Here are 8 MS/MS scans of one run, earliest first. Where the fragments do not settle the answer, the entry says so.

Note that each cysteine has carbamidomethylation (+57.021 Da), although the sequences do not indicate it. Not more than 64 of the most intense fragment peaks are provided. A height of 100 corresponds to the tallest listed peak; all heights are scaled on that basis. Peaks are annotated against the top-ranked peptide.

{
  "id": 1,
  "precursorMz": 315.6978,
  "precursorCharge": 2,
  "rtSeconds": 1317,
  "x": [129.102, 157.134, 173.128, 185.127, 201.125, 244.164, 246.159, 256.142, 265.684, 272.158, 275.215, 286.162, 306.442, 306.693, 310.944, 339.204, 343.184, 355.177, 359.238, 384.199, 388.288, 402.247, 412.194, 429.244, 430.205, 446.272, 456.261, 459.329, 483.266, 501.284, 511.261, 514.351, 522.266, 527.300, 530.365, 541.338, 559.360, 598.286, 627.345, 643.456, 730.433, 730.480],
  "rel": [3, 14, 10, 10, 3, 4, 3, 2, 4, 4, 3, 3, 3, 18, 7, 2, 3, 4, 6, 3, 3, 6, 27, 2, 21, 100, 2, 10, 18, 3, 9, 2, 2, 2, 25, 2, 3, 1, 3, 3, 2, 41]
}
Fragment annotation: none
Potential peptides: no peptide assigned
Measured neutral mass: 629.381 Da

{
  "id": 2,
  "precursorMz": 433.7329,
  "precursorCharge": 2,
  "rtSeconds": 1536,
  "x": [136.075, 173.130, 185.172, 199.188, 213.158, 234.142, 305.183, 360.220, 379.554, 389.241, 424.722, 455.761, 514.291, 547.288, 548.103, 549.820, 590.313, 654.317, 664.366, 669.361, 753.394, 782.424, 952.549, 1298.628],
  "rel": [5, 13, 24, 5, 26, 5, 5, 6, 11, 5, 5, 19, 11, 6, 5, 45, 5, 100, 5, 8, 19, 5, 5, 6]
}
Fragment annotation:
654.317 y6+
213.158 b2+
234.142 y2+
305.183 y3+
424.722 parent-H2O++
Potential peptides:
  IVFSDASK, 0.45
Measured neutral mass: 865.451 Da

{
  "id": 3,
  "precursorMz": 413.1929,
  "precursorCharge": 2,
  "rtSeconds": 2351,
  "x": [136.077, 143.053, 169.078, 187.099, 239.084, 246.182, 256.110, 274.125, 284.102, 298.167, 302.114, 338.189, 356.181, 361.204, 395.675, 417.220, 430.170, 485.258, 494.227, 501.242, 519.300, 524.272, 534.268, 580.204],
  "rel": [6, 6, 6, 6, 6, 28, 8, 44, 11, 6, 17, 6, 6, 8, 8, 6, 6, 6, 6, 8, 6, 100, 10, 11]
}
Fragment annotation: none
Potential peptides: no confident match
Measured neutral mass: 824.371 Da

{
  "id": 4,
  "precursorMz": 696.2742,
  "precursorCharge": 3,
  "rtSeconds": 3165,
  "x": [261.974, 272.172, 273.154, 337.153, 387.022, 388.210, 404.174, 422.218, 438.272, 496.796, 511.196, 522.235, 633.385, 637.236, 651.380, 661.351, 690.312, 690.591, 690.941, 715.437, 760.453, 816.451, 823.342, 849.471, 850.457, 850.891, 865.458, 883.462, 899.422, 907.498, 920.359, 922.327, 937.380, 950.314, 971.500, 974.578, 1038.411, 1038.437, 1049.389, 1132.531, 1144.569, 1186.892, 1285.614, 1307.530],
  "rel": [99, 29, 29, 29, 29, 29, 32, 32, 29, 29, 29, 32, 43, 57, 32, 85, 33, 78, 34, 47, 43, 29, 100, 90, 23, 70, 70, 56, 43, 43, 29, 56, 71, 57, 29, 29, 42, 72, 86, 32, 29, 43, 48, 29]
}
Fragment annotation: none
Potential peptides: none found
Measured neutral mass: 2085.801 Da

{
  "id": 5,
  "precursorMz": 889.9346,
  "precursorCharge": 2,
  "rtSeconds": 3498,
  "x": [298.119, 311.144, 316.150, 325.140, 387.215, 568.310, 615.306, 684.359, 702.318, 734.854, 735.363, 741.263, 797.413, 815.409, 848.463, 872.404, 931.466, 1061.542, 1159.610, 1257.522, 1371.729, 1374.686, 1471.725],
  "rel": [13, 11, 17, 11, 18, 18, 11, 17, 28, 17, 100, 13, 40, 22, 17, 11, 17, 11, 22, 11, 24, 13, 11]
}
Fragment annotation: none
Potential peptides: no reliable match
Measured neutral mass: 1777.855 Da

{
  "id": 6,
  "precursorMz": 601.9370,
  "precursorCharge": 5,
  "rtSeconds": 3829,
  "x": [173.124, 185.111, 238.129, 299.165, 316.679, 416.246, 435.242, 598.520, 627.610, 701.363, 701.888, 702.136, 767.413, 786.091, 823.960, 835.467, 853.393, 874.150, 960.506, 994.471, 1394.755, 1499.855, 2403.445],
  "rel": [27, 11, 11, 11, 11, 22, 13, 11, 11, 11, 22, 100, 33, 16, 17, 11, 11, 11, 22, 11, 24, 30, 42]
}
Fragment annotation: none
Potential peptides: not identified
Measured neutral mass: 3004.649 Da

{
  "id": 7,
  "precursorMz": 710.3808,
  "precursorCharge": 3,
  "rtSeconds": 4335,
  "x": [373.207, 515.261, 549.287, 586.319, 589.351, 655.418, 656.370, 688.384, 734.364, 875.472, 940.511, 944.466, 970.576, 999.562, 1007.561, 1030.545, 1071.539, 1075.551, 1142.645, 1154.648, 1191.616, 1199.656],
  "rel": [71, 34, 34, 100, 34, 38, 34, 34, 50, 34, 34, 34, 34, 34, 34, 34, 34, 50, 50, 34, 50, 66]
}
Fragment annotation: none
Potential peptides: not identified
Measured neutral mass: 2128.121 Da

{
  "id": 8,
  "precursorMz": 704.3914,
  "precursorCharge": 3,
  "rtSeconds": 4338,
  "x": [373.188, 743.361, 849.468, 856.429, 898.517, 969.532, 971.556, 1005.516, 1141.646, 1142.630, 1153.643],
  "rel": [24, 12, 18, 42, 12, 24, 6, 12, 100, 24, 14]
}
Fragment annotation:
856.429 b10+
969.532 b11+
373.188 b4+
1142.630 y10+
Potential peptides:
  MAAVAARAGGLLWLRAAGAER, 0.60
  IGMAIPAMAIPPVIMNTLEK isolated at M+1, 0.10
More than one sequence is compatible with the scan.
Measured neutral mass: 2110.152 Da

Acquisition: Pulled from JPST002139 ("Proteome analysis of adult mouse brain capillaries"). The sample analysed here came from Mus musculus. The study sets up a method to isolate brain capillaries from a single mouse brain for proteomic analysis of the blood-brain barrier. This deposit holds the adult mouse data: brain capillary fractions and whole brain lysates, later compared with neonatal capillary fractions. Proteolysis was carried out with trypsin. Measured on TripleTOF 5600.